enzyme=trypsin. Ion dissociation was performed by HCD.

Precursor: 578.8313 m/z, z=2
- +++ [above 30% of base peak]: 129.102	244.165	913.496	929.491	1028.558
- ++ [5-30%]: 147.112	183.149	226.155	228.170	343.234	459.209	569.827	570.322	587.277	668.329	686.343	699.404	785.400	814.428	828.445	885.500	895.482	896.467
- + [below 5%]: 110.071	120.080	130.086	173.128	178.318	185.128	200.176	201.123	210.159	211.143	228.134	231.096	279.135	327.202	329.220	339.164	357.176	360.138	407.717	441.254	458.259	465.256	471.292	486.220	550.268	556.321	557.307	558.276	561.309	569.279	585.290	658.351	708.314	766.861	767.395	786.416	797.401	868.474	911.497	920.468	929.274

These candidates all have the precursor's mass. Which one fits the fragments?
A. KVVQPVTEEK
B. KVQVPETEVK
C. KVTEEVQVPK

C

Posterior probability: 99%
Fragment matches: y1-H2O+ = 129.10, y1-NH3+ = 130.09, y1+ = 147.11, internal VT-CO = 173.13, a2+ = 200.18, internal VT = 201.12, b2-H2O+ = 210.16, b2-NH3+ = 211.14, y2-H2O+ = 226.16, internal VQ = 228.13, b2+ = 228.17, internal TE = 231.10, y2+ = 244.17, internal VQV = 327.20, b3+ = 329.22, internal EVQ-H2O = 339.16, y3+ = 343.23, internal EVQ = 357.18, internal TEE = 360.14, b7++ = 407.72, b4+ = 458.26, internal VTEE = 459.21, y4+ = 471.29, internal EEVQ = 486.22, precursor-H2O++ = 569.83, precursor-NH3++ = 570.32, y6+ = 699.40, b7-NH3+ = 797.40, b7+ = 814.43, y7+ = 828.45, a8+ = 885.50, b8-H2O+ = 895.48, b8-NH3+ = 896.47, b8+ = 913.50, y8+ = 929.49, y9+ = 1028.56